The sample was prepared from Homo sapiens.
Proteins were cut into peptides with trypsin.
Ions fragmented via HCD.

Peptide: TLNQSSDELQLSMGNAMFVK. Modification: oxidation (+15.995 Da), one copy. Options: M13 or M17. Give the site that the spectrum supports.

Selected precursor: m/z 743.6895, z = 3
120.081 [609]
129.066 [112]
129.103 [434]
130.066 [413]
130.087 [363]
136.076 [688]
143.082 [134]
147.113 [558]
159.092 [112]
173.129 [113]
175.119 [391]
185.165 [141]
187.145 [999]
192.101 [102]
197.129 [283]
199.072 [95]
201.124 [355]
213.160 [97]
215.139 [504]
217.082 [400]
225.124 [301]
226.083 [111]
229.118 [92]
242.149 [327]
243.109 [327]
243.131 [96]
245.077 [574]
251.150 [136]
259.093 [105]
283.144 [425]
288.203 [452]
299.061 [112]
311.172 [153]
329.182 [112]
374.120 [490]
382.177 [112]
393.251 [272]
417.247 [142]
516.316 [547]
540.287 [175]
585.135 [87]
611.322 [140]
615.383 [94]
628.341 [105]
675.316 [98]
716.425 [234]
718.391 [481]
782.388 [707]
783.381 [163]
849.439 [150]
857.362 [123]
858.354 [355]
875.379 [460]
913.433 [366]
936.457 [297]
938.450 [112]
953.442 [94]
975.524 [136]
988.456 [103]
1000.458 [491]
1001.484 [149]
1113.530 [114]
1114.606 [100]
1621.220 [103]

Position of the modification: M17. Written out: TLNQSSDELQLSMGNAM[+15.9949]FVK. What is seen for y4 at 540.287, y5 at 611.322 and y7 at 782.388 fits M17 and does not fit M13.

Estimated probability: 99%
Annotated peaks:
120.081: imm F
129.103: y1-H2O
130.087: y1-NH3
147.113: y1
187.145: a2
197.129: y3++
215.139: b2
243.109: int GNA
311.172: b3-H2O
329.182: b3
393.251: y3
540.287: y4
611.322: y5
718.391: y7-CH4SO
782.388: y7
857.362: b8-H2O
858.354: b8-NH3
875.379: b8
913.433: y8
936.457: y9-CH4SO
988.456: b9
1000.458: y9